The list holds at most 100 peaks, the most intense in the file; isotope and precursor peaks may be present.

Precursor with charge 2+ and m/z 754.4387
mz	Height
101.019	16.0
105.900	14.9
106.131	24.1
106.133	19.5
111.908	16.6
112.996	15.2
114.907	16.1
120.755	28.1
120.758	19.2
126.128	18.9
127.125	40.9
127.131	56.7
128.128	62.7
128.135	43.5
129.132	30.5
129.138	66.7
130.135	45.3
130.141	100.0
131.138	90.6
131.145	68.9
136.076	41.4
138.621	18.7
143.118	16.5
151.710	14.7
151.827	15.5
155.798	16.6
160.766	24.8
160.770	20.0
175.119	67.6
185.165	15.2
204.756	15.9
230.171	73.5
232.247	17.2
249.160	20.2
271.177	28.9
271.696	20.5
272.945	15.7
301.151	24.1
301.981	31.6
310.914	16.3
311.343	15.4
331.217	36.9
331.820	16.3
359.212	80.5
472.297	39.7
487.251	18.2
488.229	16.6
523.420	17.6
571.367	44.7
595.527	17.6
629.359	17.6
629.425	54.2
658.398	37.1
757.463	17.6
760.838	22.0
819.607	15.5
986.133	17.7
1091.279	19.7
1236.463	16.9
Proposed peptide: (tmt)-ELVSVSNVYIR
Certainty: 99%
Mods: a TMT 6/10/11-plex tag on the N-terminus | Elemental formula: C65[13C]4H115N16[15N]O20 | Monoisotopic mass: 1506.8609 Da | Mass error: +1.3 ppm | Intensity explained: 61% | Cleavages seen: 6 of 10 | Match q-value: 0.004 | Source protein: Cysteine--tRNA ligase, cytoplasmic (CysRS, Q7KN90)
Fragment ions:
175.119  y1
359.212  b1
472.297  b2
571.367  b3
658.398  b4
757.463  b5
271.177  y2-NH3
331.217  a1
301.151  internal-VSN
136.076  Imm-Y
230.171  whole tag
126.128  reporter ion
127.125  reporter ion
127.131  reporter ion
128.128  reporter ion
128.135  reporter ion
129.132  reporter ion
129.138  reporter ion
130.135  reporter ion
130.141  reporter ion
131.138  reporter ion
131.145  reporter ion

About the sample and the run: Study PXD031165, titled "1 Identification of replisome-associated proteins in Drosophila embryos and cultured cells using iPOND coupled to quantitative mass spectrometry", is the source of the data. Source species: Drosophila melanogaster. Protease for the digest: trypsin. Note that fragmentation was by HCD.